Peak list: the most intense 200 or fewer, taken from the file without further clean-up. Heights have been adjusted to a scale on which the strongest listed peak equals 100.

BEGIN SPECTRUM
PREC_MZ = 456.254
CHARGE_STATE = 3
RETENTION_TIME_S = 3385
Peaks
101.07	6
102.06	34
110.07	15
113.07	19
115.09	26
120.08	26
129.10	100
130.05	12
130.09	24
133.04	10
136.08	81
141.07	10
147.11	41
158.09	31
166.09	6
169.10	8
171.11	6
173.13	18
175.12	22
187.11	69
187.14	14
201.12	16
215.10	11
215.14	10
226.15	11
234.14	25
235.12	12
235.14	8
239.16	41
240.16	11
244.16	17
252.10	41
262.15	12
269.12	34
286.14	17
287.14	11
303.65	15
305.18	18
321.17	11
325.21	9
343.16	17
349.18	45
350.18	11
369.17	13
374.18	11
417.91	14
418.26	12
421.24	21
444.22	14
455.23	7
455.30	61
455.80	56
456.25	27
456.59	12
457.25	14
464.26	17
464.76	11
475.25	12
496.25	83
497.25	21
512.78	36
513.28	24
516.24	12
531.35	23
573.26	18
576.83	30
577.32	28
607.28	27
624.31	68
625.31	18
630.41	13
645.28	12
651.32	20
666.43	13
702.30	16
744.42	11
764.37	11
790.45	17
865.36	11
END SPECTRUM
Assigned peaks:
147.11 y1 +K
234.14 y2 +S
305.18 y3 +A
418.26 y4 +L
531.35 y5 +L
630.41 y6 +V
790.45 y7 +C(cam)
464.26 y8 2+ +H
512.78 y9 2+ +P
576.83 y10 2+ +K
417.91 y11 3+ +V
215.10 b2 +DV
369.17 b6 2+
475.25 b8 2+ +VL
129.10 y1-H2O
130.09 y1-NH3
201.12 y4-NH3 2+
187.11 a2
110.07 Imm-H
133.04 Imm-C(cam)
464.76 y8 2+ iso1
513.28 y9 2+ iso1
First choice: DVKPHC(cam)VLLASK
Est. probability: 99%
Close rivals: none
PTMs: carbamidomethylation on C6
Elemental formula: C60H103N17O17S
Share of listed intensity explained: 31%
Cleavages seen: 11 of 11

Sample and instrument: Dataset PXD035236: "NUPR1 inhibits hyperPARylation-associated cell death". The sample comes from Homo sapiens. Recorded for this sample: strain: MiaPaCa-2; material: cell lysate immunoprecipitate; genotype: GFP-NUPR1 overexpression; treatment: glucose starvation; time: 24 h; extract: anti-GFP immunoprecipitation (GFP-Trap). enzyme=trypsin. Instrument: Q Exactive Plus; fragmentation: HCD.